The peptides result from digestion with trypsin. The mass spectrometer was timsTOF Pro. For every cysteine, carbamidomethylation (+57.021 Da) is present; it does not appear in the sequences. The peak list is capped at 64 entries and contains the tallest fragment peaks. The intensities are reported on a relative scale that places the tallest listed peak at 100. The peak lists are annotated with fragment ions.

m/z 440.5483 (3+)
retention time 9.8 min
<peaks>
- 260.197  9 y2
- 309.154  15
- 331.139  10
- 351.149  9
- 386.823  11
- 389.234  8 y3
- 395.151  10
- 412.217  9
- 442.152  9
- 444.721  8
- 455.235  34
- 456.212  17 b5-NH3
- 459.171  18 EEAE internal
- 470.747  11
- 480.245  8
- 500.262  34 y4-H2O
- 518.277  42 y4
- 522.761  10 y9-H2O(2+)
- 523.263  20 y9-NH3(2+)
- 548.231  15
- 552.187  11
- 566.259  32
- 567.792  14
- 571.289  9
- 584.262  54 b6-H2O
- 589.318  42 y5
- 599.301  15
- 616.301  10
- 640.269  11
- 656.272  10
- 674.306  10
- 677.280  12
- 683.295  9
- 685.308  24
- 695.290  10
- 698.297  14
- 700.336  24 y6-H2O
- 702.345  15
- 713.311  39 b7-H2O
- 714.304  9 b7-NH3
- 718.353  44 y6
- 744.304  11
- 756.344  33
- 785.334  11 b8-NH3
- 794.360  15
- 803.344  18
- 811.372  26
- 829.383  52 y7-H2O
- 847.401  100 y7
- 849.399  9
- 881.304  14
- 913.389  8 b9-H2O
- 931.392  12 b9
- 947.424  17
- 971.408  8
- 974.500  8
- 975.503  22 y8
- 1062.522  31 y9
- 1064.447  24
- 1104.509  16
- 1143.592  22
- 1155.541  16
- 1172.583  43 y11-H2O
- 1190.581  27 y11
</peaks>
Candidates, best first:
#1 EGASKEEAEELK - very strong, 99%
Calculated monoisotopic mass: 1318.6252 Da; Share of listed intensity explained: 53%; Bonds covered: 9 of 11; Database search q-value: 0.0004; Precursor neutral mass: 1318.623 Da